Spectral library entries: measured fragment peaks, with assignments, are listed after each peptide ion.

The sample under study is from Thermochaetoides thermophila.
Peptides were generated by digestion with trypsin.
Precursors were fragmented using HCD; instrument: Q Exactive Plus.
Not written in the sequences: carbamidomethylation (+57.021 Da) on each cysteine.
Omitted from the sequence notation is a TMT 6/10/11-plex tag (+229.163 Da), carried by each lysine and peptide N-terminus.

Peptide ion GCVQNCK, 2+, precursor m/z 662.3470
155.126 2
173.148 3
173.469 22
175.118 3
211.006 2
229.165 3
230.169 49 intact tag
248.180 17
287.190 8 b1
313.243 2
330.268 2
376.275 12 y1
397.948 2
419.225 5 a2
447.220 16 b2
467.124 2
504.012 2
518.295 10 a3
536.305 9 y2
546.288 11 b3
598.364 3
609.300 3
616.339 3
616.841 5
639.338 3
639.842 4
646.350 3 a4
647.345 2
650.348 19 y3
653.339 8 precursor-H2O^2+
653.834 27 precursor-NH3^2+
674.347 17 b4
720.357 3
739.954 2
760.396 4 y4-H2O
761.380 6 y4-NH3
778.405 23 y4
788.389 16 b5
851.038 3
868.906 2
877.476 9 y5
888.456 3
912.931 3
914.932 5
920.427 6 a6
936.442 2
948.420 9 b6
966.430 17
1037.502 7 y6
1075.065 2
1094.527 24
1139.750 2
1139.922 2
1148.536 6
1149.534 8
1151.542 12
1158.653 2
1165.562 30
1166.561 90
1168.569 74
1169.571 100
1181.137 2
1196.549 3
1295.846 2
Estimated confidence: 99%

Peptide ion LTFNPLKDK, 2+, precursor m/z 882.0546
110.071 6
136.075 8
138.054 6
155.126 9
159.091 5
173.149 8
173.461 7
173.470 30
175.118 7
176.159 5
230.169 100 intact tag
248.180 19
315.258 26 a1
343.253 42 b1
376.275 83 y1
400.274 5
416.306 4 a2
444.300 34 b2
491.301 14 y2
529.851 18 y5^2+
563.376 7 a3
586.872 9 y6^2+
591.369 24 b3
636.905 8 b7^2+
660.406 8 y7^2+
677.419 12 a4
683.430 5 internal PLKD
693.918 5
694.420 41 b8^2+
703.425 10
705.412 65 b4
710.929 16 y8^2+
794.976 5
803.488 9
804.494 11
804.992 12
848.560 19 y3
859.540 6
860.046 15
873.050 30 precursor-H2O^2+
873.545 46 precursor-NH3^2+
898.519 5 b6-NH3
901.563 5
904.583 5
915.544 8 b6
961.643 7 y4
1045.583 8
1057.695 6
1058.695 70 y5
1071.529 5
1155.711 5 y6-NH3
1172.739 29 y6
1233.714 7
1272.808 12 b7
1319.808 22 y7
1387.832 49 b8
1405.844 10
1420.854 39 y8
1533.941 15
1587.953 6
1590.965 8
1604.971 18
1605.974 42
1608.981 67
Estimated confidence: 99%